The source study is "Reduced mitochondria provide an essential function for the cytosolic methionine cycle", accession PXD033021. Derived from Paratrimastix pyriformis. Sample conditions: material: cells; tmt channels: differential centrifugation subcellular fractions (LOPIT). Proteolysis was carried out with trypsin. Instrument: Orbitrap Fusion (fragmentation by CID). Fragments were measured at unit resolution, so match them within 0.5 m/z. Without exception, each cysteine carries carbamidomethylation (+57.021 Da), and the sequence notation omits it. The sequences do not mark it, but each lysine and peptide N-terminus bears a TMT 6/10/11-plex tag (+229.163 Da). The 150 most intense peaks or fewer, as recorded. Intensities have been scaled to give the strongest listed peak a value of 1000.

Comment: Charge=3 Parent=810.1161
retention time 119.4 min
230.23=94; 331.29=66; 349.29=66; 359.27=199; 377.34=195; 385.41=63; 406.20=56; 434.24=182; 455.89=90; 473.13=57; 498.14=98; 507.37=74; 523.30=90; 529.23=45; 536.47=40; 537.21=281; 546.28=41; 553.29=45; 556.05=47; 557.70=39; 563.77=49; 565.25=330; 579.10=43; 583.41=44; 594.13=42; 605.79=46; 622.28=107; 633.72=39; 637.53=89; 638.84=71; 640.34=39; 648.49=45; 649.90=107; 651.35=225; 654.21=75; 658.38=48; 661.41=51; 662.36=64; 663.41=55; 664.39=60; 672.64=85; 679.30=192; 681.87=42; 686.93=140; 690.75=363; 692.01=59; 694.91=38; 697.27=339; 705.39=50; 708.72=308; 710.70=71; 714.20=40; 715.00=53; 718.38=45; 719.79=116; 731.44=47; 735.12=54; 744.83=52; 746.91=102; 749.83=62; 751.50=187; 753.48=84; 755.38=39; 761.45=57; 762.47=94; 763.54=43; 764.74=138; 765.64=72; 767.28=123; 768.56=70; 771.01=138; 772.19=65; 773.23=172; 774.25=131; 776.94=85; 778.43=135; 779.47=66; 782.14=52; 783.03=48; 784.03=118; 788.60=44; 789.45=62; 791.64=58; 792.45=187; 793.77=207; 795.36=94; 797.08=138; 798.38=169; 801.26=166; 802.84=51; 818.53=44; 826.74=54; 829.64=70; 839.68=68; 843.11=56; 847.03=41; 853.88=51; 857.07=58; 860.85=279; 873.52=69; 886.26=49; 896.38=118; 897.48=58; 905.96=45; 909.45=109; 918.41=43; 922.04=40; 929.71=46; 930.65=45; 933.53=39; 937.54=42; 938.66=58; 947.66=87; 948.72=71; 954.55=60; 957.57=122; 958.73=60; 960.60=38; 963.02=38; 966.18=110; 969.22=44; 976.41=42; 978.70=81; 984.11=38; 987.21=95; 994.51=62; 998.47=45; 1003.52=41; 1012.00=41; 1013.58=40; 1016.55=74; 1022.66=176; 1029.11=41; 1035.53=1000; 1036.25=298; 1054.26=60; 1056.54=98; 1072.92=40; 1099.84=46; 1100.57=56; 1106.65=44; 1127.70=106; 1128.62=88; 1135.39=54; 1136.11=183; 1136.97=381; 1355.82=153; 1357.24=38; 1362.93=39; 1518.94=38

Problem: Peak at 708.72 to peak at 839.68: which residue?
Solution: The two peaks differ by 130.96; this matches methionine (M), residue mass 131.04.

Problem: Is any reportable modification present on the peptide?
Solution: No, none to report.

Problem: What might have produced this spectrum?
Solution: EPPKYPMACGMPILPLR, near certain

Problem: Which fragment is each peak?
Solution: {"331.29": "a1+", "359.27": "b1+", "385.41": "y3+", "455.89": "b4++", "553.29": "b3+", "686.93": "b8++", "690.75": "y6-H2O+ or y16+++", "708.72": "y6+", "767.28": "b9++", "795.36": "b10++", "839.68": "y7+", "860.85": "b11++", "909.45": "b12++", "966.18": "b13++", "987.21": "y15++", "1022.66": "b14++", "1035.53": "y16++", "1056.54": "y9+", "1127.70": "y10+ or b16++", "1355.82": "y12+", "1518.94": "y13+"}

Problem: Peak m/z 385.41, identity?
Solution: It is y3+ at m/z 385.41: the last 3 residues (PLR), charge 1+.

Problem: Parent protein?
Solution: Actin-related protein 2/3 complex subunit 3 (PAPYR_854, A0ABQ8UT04), residues 14 to 30.